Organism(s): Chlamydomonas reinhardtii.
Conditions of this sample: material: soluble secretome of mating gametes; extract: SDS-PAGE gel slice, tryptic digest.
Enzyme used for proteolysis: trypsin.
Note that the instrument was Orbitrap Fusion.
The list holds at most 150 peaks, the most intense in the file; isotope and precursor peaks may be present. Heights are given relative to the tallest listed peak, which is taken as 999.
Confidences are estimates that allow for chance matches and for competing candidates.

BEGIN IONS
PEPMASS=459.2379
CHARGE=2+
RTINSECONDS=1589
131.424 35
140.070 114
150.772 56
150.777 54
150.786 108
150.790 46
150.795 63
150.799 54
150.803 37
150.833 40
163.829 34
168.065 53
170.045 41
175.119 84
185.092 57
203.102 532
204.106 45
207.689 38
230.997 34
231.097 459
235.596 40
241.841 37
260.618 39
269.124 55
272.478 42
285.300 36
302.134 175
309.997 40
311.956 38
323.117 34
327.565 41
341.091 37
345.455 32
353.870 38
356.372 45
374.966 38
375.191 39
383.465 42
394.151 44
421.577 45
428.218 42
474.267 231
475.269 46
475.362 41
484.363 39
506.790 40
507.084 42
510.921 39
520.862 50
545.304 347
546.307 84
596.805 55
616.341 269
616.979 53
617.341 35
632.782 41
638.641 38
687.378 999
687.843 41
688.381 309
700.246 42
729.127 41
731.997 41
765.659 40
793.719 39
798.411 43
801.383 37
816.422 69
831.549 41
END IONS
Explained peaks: y1 = 175.119, y4 = 474.267, y5 = 545.304, y6 = 616.341, y7 = 687.378, y8 = 816.422, b2 = 231.097, b3 = 302.134, y8-H2O = 798.411, a2 = 203.102, a2 iso1 = 204.106, y4 iso1 = 475.269, y5 iso1 = 546.307, y6 iso1 = 617.341, y7 iso1 = 688.381
Possible identities:
1. TEAAAGLER	99%
PTMs: none | Mass error: -0.2 ppm | Bonds covered: 6 of 8 | Precursor neutral mass: 916.461 Da | Stretches of unproven order: G6-E8